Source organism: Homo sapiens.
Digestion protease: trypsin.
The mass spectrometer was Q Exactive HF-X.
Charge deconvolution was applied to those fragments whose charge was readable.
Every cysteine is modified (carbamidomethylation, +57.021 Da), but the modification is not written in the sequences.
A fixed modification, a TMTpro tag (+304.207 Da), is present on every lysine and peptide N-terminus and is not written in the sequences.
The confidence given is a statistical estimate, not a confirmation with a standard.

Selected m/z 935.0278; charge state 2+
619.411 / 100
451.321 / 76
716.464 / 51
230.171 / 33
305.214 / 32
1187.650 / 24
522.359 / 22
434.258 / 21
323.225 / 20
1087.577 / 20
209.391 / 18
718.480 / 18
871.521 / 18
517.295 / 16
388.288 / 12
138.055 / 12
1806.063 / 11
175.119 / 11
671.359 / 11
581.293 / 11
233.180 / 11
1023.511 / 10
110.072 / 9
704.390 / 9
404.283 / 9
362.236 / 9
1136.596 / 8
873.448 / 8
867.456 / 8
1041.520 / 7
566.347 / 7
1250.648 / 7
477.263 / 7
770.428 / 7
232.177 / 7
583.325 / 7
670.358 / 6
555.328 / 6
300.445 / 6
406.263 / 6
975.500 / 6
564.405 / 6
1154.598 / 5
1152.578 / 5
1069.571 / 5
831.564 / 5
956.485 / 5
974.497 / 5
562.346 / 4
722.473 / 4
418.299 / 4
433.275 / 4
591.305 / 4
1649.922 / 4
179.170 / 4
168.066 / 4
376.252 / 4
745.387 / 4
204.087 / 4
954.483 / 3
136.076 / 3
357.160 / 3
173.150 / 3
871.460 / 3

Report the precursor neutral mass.
Result 1868.041 Da; calc: (m/z − 1.00728) × 2.

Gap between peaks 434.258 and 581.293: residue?
The residue matching the gap of 147.035 is methionine (M) with oxidation, residue mass 147.035.

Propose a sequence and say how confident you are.
EM(+15.99)PMQTLVPAK
ID confidence: 0.90
Other possibilities: EMPM(+15.99)QTLVPAK, probability 0.10

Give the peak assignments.
y1 451.321; y2 522.359; y3 619.411; y4 718.480; y5 831.564; b1 434.258; b2 581.293; b8 1250.648; b2-CH4SO 517.295; b4-CH4SO 745.387; b5-CH4SO 873.448; b6-CH4SO 974.497; b7-CH4SO 1087.577; a1 406.263; internal-PMQ 357.160; internal-PMQTLV 670.358; whole tag 305.214